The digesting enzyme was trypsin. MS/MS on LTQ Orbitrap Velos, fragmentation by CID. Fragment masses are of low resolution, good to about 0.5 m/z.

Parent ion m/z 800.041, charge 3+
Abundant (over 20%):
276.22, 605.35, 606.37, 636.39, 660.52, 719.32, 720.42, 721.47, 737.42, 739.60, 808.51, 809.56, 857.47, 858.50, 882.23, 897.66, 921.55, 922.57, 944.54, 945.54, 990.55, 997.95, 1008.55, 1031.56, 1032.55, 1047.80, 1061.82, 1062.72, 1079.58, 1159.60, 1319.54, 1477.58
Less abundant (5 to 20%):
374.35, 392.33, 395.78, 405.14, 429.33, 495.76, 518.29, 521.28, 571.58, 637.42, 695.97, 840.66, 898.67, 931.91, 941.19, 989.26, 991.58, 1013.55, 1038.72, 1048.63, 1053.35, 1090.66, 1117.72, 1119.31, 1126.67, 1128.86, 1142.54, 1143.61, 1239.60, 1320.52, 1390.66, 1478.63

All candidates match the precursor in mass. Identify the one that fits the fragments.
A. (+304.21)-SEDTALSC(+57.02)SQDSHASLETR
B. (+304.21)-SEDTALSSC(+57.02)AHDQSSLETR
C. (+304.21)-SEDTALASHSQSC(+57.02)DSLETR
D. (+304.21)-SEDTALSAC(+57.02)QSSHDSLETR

Option: D; peptide: (+304.21)-SEDTALSAC(+57.02)QSSHDSLETR.

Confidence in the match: confident, 99%
Annotated peaks: y2 276.22, y3 405.14, y4 518.29, y5 605.35, y6 720.42, y7 857.47, y7^2+ 429.33, y8 944.54, y9 1031.56, y10 1159.60, y11 1319.54, y11^2+ 660.52, y12 1390.66, y12^2+ 695.97, y13 1477.58, y13^2+ 739.60, y16^2+ 882.23, b1 392.33, b2 521.28, b3 636.39, b4 737.42, b5 808.51, b6 921.55, b7 1008.55, b8 1079.58, b9 1239.60, b14^2+ 897.66, b15^2+ 941.19, b16^2+ 997.95, b17^2+ 1061.82, y9-H2O 1013.55, y10-NH3 1142.54, b7-H2O 990.55, y5 M+1 606.37, b3 M+1 637.42, y6 M+1 721.47, b5 M+1 809.56, y7 M+1 858.50, b6 M+1 922.57, y8 M+1 945.54, b7-H2O M+1 991.58, y9 M+1 1032.55, y10-NH3 M+1 1143.61, y11 M+1 1320.52, y13 M+1 1478.63